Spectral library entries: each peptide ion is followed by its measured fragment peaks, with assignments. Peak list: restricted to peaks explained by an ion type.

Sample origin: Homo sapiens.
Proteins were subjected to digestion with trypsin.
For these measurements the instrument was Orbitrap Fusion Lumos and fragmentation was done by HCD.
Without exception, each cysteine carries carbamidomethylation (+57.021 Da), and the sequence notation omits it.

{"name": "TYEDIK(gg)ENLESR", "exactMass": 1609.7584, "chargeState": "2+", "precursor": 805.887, "data": [[237.123, 1.00, "a2"], [262.152, 0.25, "y2"], [265.119, 0.38, "b2"], [391.195, 0.11, "y3"], [509.189, 0.34, "b4"], [618.321, 0.29, "y5"], [665.316, 0.10, "y10-NH3^2"], [747.366, 0.58, "y6"], [972.483, 0.10, "y7-NH3"], [989.502, 0.83, "y7"], [1102.586, 0.19, "y8"], [1217.608, 0.46, "y9"], [1346.655, 0.42, "y10"]]}
Confidence in the match: confident, 99%

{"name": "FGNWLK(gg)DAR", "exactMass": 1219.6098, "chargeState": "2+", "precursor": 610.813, "data": [[120.080, 0.48, "imm(F)"], [159.090, 0.63, "imm(W)"], [175.118, 0.39, "y1"], [246.156, 0.86, "y2"], [319.139, 0.35, "b3"], [603.320, 0.42, "y4"], [716.406, 1.00, "y5"], [902.483, 0.95, "y6"]]}
Confidence in the match: confident, 99%

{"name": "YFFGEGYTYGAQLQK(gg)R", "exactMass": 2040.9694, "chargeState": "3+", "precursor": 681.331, "data": [[175.119, 0.19, "y1"], [283.144, 0.73, "a2"], [311.140, 0.27, "b2"], [417.259, 0.14, "y2"], [545.315, 0.24, "y3"], [658.400, 0.29, "y4"], [786.462, 0.33, "y5"], [857.428, 1.00, "y14-H2O^2"], [866.417, 0.19, "y14^2"], [914.515, 0.67, "y7"], [1077.579, 0.30, "y8"], [1178.625, 0.55, "y9"]]}
Confidence in the match: confident, 99%

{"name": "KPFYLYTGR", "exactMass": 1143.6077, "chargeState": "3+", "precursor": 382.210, "data": [[120.080, 0.23, "imm(F)"], [136.075, 1.00, "imm(Y)"], [158.092, 0.15, "y1-NH3"], [175.119, 0.20, "y1"], [217.133, 0.16, "PF-CO internal"], [226.154, 0.18, "b2"], [232.140, 0.15, "y2"], [245.128, 0.22, "PF internal"], [333.189, 0.42, "y3"], [355.212, 0.18, "b3-H2O"], [373.224, 0.14, "b3"], [408.191, 0.18, "PFY internal"], [478.241, 0.14, "y4-H2O"], [496.253, 0.41, "y4"], [536.289, 0.30, "b4"], [649.367, 0.14, "b5"]]}
Confidence in the match: confident, 99%